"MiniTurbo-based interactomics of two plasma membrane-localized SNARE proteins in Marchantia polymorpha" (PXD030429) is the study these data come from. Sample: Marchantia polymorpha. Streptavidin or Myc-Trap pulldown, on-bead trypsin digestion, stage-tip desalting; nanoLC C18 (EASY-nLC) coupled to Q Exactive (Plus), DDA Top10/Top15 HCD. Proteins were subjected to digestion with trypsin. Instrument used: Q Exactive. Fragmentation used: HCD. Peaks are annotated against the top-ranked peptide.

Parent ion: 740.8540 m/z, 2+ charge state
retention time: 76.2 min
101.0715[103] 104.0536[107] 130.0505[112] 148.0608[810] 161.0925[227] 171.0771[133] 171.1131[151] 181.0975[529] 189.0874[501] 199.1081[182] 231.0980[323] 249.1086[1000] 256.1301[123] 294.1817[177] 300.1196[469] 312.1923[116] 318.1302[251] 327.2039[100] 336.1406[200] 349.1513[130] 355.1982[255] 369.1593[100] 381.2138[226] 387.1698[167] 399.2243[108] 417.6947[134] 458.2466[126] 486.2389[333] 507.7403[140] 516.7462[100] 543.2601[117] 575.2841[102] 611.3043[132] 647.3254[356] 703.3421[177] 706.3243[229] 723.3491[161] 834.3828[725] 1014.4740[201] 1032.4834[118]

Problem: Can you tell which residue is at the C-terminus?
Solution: Glutamate [E].

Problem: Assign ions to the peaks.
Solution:
101.0715: immonium Q
104.0536: immonium M
130.0505: y1-H2O
148.0608: y1
161.0925: internal ST-CO
171.0771: internal ST-H2O
171.1131: internal AV
181.0975: internal PT-H2O
189.0874: internal ST
199.1081: internal PT
231.0980: y2-H2O
249.1086: y2
256.1301: internal PSA
294.1817: internal PTL-H2O
312.1923: internal PTL
318.1302: y3-H2O
336.1406: y3
349.1513: internal GYQ
355.1982: internal PSAV
369.1593: b4-H2O
387.1698: b4
399.2243: internal PTLS
458.2466: a5
486.2389: b5
543.2601: b6
575.2841: internal PSAVGY
647.3254: y6
706.3243: b7
834.3828: b8
1014.4740: b10-H2O
1032.4834: b10

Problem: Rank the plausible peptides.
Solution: MPSAVGYQPTLSTE
Confidence in the match: 0.99

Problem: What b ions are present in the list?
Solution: b4, b5, b6, b7, b8 and b10.

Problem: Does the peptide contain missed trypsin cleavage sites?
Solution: None present.